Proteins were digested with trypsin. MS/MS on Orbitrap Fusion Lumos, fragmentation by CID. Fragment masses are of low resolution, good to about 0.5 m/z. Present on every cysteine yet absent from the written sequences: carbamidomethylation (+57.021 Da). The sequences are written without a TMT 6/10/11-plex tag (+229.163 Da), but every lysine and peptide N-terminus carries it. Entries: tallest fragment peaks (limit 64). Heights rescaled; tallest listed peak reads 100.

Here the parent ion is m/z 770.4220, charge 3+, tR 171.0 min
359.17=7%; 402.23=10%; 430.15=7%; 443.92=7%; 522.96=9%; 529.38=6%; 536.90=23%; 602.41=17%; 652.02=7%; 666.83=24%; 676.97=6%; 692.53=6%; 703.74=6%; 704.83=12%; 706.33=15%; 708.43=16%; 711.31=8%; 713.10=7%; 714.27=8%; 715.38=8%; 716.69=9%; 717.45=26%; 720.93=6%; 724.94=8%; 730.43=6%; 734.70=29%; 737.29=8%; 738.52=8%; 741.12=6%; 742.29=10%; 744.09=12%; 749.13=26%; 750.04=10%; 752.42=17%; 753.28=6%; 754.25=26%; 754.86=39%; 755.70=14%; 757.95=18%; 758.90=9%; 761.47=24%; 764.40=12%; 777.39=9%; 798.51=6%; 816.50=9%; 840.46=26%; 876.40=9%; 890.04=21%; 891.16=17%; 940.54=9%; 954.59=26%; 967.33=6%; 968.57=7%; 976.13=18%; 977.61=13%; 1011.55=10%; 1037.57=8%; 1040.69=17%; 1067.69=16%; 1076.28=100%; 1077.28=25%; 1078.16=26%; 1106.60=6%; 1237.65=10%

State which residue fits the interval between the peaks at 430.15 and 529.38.
The observed gap, 99.23, agrees with the residue mass of valine (V), 99.07.

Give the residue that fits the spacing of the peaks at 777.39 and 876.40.
For a gap of 99.01, the match is valine (V), with residue mass 99.07.

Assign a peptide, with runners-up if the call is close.
1. EAVKGEMETVFVENLR, almost certain

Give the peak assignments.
{"y3+ +NLR": 402.23, "y6+ +FVE": 777.39, "y7+ +V": 876.40, "y8+ +T": 977.61, "y9+ +E": 1106.60, "y10+ +M": 1237.65, "y14++": 940.54, "y15++ +A": 976.13, "b1+ +E": 359.17, "b2+ +A": 430.15, "b3+ +V": 529.38, "b4++ +K": 443.92, "b6++ +GE": 536.90, "b7++ +M": 602.41, "b8++ +E": 666.83, "b9++ +T": 717.45, "b11++ +VF": 840.46, "b12++ +V": 890.04, "b13++ +E": 954.59, "b14++ +N": 1011.55, "b9-H2O++": 708.43, "b10-H2O++": 757.95}

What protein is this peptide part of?
Putative hydroxypyruvate isomerase (Hyi, F1LZJ4), residues 119 to 134; the same sequence is also encoded elsewhere (other genes: 1).

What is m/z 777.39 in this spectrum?
At m/z 777.39 the ion is y6+, which denotes the last 6 residues (FVENLR), charge 1+.

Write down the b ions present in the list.
b1, b2, b3, b4, b6, b7, b8, b9, b11, b12, b13 and b14.

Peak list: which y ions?
y3, y6, y7, y8, y9, y10, y14 and y15.